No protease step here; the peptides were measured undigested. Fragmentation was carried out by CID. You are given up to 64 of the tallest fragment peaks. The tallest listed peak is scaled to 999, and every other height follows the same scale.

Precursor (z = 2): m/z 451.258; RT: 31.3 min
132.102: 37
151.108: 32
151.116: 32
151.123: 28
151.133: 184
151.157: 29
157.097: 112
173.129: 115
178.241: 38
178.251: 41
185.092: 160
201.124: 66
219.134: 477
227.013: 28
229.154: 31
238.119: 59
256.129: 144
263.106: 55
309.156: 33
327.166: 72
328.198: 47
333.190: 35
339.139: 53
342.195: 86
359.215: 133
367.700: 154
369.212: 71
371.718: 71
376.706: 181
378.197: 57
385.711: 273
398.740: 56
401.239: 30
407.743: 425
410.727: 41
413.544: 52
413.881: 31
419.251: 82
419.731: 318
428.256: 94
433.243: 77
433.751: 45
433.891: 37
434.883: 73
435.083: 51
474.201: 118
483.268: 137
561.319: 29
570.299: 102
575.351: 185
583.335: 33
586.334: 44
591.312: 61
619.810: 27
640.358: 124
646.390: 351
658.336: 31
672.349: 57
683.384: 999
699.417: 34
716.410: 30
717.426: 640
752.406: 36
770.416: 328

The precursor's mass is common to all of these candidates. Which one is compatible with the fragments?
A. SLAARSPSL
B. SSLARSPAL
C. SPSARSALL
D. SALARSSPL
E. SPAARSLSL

E = SPAARSLSL. Matching the b and y ions to the spectrum gives 9 for A, 4 for B, 7 for C, 6 for D and 17 for E.

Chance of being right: 0.99
Peaks accounted for: y1 at 132.102; a2 at 157.097; b2 at 185.092; y2-H2O at 201.124; y2 at 219.134; b3-H2O at 238.119; b3 at 256.129; b4-H2O at 309.156; b4 at 327.166; b7-H2O^2+ at 333.190; b7^2+ at 342.195; y7^2+ at 359.215; b8-H2O^2+ at 376.706; b8^2+ at 385.711; y8-H2O^2+ at 398.740; y4-H2O at 401.239; y8^2+ at 407.743; y4 at 419.251; b5 at 483.268; b6 at 570.299; y5 at 575.351; y6 at 646.390; b7 at 683.384; y7-H2O at 699.417; y7 at 717.426; b8-H2O at 752.406; b8 at 770.416